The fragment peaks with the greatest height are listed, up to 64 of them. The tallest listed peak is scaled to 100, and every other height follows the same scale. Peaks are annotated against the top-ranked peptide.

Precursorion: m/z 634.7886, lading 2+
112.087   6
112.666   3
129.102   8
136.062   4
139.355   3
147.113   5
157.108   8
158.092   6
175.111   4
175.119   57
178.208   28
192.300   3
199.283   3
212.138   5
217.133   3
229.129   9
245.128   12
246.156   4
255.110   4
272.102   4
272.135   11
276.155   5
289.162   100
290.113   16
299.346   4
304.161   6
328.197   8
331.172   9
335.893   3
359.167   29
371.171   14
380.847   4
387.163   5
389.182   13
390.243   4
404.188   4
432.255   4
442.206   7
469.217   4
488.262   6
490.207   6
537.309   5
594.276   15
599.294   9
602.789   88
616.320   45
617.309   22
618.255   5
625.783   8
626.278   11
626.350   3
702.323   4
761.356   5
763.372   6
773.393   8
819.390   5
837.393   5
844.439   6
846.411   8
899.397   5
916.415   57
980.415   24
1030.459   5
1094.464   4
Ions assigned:
ion	m/z
y2	289.162
precursor-CH4SO²⁺	602.789
b8-CH4SO	916.415
y1	175.119
b3	359.167
b8	980.415
precursor-NH3²⁺	626.278
y2-NH3	272.135
a3	331.172
precursor-H2O²⁺	625.783
y1-H2O	157.108
y7-CH4SO	846.411
b4-CH4SO	442.206
imm. R-NH3	112.087
y6	763.372
y1-NH3	158.092
y3-NH3	387.163
b9-CH4SO	1030.459
b6-CH4SO	702.323
b9	1094.464
y3	404.188
Best match: RSDM(+15.99)PYVN(+0.98)NR - 99%
Modifications: oxidation on M4 and deamidation on N8
Elemental formula: C51H81N17O19S
Monoisotopic mass: 1267.5615 Da
Precursor error: +0.9 ppm
Backbone bonds with an ion: 5 of 9
Neutral mass: 1267.563 Da
Order not shown by the fragments: R1-D3, P5-V7

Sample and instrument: The material is from Borreliella burgdorferi. The sample: run type: fraction series; strain: B31-5A4; extract: total proteome, high pH reversed-phase fractionation; fraction: fraction 3.